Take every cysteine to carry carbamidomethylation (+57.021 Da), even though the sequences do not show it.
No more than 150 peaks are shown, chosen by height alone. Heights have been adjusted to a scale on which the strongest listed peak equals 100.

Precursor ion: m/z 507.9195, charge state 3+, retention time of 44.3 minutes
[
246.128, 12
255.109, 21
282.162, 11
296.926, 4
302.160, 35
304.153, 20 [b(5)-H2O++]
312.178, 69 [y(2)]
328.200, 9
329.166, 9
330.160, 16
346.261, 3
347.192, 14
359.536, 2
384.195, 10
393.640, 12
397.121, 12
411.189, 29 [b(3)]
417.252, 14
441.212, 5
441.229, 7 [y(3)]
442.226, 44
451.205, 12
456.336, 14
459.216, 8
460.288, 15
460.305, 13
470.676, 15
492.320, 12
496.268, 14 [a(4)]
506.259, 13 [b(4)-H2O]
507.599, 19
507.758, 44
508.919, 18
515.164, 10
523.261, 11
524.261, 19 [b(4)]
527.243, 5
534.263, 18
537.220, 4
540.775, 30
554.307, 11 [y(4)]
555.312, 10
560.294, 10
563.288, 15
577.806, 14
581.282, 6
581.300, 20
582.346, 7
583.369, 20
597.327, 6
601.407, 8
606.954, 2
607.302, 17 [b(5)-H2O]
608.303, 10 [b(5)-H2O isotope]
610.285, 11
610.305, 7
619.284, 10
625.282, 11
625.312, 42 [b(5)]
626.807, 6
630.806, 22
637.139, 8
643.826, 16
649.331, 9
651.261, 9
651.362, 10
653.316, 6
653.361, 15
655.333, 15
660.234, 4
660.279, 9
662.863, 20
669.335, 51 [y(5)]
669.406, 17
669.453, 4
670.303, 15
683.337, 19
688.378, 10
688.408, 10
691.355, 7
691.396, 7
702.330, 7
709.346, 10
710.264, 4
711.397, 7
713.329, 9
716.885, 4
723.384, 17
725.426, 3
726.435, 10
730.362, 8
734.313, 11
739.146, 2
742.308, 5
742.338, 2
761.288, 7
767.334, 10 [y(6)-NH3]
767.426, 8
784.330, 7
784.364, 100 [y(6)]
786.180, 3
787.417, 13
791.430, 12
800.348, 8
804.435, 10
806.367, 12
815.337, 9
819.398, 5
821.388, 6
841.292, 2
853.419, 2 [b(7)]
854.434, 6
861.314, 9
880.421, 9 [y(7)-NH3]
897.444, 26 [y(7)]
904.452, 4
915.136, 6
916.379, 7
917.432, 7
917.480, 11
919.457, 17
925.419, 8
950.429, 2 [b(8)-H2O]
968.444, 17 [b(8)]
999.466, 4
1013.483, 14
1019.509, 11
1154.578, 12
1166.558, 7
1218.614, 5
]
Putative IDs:
* HLCLTLDDIEHR, probability 99%
Mods: only the fixed ones
Explained intensity: 28%
Backbone bonds with an ion: 8 of 11
Precursor neutral mass: 1520.737 Da

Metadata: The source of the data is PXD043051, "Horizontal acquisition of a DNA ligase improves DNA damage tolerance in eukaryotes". The origin of the sample is Adineta vaga. Enzyme used for proteolysis: trypsin. The instrument was timsTOF Pro.